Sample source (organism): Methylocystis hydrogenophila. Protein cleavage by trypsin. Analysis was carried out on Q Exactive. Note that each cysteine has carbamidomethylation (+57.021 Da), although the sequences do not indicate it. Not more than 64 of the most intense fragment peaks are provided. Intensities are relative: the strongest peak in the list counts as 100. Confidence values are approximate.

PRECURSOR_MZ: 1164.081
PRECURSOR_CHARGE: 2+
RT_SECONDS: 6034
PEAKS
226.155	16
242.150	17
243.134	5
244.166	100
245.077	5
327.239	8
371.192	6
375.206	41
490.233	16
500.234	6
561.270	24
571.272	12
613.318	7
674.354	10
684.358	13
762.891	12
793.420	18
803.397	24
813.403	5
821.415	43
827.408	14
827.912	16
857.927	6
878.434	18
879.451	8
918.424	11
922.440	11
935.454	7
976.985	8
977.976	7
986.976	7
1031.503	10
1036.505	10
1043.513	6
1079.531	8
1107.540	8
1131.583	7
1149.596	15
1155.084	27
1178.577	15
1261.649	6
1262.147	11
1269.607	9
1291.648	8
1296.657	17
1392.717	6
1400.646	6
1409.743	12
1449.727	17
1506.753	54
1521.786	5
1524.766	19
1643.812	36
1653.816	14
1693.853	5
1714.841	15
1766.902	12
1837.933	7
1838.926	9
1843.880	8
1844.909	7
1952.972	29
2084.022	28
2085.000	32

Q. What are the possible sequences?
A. IGALEEAHGGTLFLDEIADMPK [99%]

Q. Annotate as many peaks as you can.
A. y2 (244.166); y3 (375.206); y4 (490.233); y5 (561.270); y6 (674.354); y7 (803.397); y8 (918.424); y9 (1031.503); y10 (1178.577); y11 (1291.648); y12 (1392.717); y13 (1449.727); y14 (1506.753); y15 (1643.812); y16 (1714.841); y16++ (857.927); y17 (1843.880); y17++ (922.440); y18++ (986.976); y19++ (1043.513); y21++ (1107.540); b3 (242.150); b6 (613.318); b7 (684.358); b8 (821.415); b9 (878.434); b10 (935.454); b11 (1036.505); b12 (1149.596); b13 (1296.657); b14 (1409.743); b15 (1524.766); b15++ (762.891); b16 (1653.816); b16++ (827.408); b17 (1766.902); b18 (1837.933); b19 (1952.972); b19++ (976.985); b20 (2084.022); y2-H2O (226.155); y15-H2O++ (813.403); b12-H2O (1131.583); a8 (793.420); prec-H2O++ (1155.084); internal LE (243.134); internal DE (245.077); internal GALE (371.192); b16++ M+1 (827.912); b18 M+1 (1838.926)

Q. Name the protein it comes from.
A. Sigma-54-dependent Fis family transcriptional regulator (F7D13_00665, A0ABX6ED90, Methylocystis rosea), residues 223 to 244 (shared; other genes: 1).

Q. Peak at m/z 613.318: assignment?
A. The m/z 613.318 peak is b6, meaning the first 6 residues (IGALEE), charge 1+.

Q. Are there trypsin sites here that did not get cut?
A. Count: 0.